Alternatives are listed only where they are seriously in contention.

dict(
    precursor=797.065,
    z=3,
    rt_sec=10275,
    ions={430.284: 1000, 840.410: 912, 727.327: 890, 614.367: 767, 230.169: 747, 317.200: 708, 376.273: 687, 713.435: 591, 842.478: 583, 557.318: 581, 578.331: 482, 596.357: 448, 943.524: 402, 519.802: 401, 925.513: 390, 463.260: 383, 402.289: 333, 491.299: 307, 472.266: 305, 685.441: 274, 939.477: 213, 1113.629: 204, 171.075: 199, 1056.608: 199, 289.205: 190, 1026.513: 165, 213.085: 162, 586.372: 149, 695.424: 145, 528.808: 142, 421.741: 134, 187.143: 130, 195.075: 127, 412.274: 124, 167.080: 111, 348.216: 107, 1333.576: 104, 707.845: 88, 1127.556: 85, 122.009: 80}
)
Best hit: [TMT6plex]-SLPSVETLGC[Methylthio]TSVIC[Methylthio]SDK[TMT6plex]
Chance of being right: 99%
Modifications: a TMT 6/10/11-plex tag on the N-terminus, methylthio (MMTS) blocking on C10, methylthio (MMTS) blocking on C15 and a TMT 6/10/11-plex tag on K18
Chemical formula: C94[13C]8H175N21[15N]2O33S4
Theoretical neutral mass: 2388.1815 Da
Explained intensity: 79%
Observed mass: 2388.173 Da
Stretches of unproven order: P3-S4
Assignments:
y1	376.273
y2	491.299
y3	578.331
y4	727.327
y5	840.410
y6	939.477
y7	1026.513
y8	1127.556
y10	1333.576
b1	317.200
b2	430.284
b4	614.367
b5	713.435
b6	842.478
b7	943.524
b8	1056.608
b9	1113.629
b2-18	412.274
b4-18	596.357
b5-18	695.424
b7-18	925.513
a1	289.205
a2	402.289
a4	586.372
a5	685.441
intact tag	230.169

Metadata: The study covers Mus musculus and Rattus norvegicus. Protease used: trypsin. Run on Q Exactive HF.